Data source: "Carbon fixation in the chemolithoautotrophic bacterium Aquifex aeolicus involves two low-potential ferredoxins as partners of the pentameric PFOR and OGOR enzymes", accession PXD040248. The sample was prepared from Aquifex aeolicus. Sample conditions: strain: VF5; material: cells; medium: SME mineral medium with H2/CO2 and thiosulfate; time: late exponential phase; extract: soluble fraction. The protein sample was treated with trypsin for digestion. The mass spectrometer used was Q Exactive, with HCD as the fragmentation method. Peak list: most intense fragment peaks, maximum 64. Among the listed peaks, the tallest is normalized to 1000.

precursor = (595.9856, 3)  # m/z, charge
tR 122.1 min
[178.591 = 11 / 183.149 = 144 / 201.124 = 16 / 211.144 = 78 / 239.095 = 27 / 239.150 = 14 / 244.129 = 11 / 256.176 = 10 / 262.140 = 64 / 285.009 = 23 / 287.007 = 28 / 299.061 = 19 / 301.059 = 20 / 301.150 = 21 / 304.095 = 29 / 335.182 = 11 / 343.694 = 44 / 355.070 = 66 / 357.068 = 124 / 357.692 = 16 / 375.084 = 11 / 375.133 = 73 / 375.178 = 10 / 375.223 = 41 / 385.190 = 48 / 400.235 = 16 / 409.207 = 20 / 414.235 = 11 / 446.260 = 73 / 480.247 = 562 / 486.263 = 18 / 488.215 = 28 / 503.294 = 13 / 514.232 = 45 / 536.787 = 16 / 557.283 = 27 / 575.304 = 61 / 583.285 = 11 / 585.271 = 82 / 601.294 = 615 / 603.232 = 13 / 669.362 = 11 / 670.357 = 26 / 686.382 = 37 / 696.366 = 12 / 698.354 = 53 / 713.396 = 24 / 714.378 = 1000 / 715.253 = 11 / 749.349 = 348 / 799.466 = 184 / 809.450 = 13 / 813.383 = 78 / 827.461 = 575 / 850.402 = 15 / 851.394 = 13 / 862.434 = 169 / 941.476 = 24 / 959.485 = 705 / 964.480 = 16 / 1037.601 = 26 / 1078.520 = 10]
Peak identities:
* 262.140 = y2 +DK
* 375.223 = y3 +L
* 446.260 = y4 +A
* 575.304 = y5 +E
* 749.349 = y6 +C(pam)
* 375.178 = y6++
* 862.434 = y7 +L
* 959.485 = y8 +P
* 480.247 = y8++
* 536.787 = y9++ +L
* 256.176 = b2 +VR
* 486.263 = b4 +TE
* 601.294 = b5 +D
* 301.150 = b5++
* 714.378 = b6 +L
* 357.692 = b6++
* 827.461 = b7 +L
* 414.235 = b7++
* 1037.601 = b9 +PL
* 244.129 = y2-H2O
* 941.476 = y8-H2O
* 239.150 = b2-NH3
* 583.285 = b5-H2O
* 696.366 = b6-H2O
* 809.450 = b7-H2O
* 686.382 = a6
* 799.466 = a7
* 183.149 = internal LP-CO
* 211.144 = internal LP
* 304.095 = internal C(pam)E
* 375.133 = internal C(pam)EA
* 385.190 = internal PLC(pam)
* 488.215 = internal LC(pam)EA
* 514.232 = internal PLC(pam)E
* 585.271 = internal PLC(pam)EA
* 698.354 = internal PLC(pam)EAL
Best candidate: VRTEDLLPLC(pam)EALDK (highly likely)
Modifications: propionamide on C10
Formula: C77H132N20O26S
Monoisotopic mass: 1784.9342 Da
Explained intensity: 88%
Bonds covered: 11 of 14
Source protein: Pyruvate carboxylase c-terminal domain (pycA, O67484)
Location: 46-60
Neutral mass: 1784.935 Da